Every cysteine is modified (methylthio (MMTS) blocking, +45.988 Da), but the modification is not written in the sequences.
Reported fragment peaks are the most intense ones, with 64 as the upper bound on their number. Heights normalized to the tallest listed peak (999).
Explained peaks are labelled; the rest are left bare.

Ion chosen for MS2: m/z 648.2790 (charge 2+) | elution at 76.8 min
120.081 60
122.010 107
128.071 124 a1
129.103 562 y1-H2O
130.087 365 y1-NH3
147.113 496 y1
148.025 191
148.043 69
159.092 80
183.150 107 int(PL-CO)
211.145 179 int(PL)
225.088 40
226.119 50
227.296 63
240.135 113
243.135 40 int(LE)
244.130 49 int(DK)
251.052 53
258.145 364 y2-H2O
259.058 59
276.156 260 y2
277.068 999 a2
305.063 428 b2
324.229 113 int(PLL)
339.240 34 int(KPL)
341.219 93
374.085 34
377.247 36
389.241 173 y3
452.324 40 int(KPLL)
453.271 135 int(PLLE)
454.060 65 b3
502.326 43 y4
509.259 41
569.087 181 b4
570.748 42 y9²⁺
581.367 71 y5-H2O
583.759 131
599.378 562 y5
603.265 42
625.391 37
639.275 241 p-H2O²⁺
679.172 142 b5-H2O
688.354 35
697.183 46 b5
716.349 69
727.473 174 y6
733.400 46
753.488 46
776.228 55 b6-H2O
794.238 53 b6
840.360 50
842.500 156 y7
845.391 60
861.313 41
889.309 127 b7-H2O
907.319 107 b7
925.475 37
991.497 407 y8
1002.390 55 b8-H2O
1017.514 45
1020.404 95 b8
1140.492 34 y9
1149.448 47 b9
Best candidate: (+26)-ECCDKPLLEK (confidence 90%)
Calculated mass: 1294.5430 Da; Precursor mass error: +0.4 ppm; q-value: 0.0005; Precursor neutral mass: 1294.543 Da; Stretches of unproven order: none

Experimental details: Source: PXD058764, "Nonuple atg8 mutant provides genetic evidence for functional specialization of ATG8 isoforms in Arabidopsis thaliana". Sample: Arabidopsis thaliana. Experimental condition: strain: Col-0; material: seedlings, 7-day-old; extract: streptavidin pull-down of biotinylated proteins, on-bead trypsin digest. Digested with trypsin. Instrument = Orbitrap Exploris 480; fragmentation = HCD.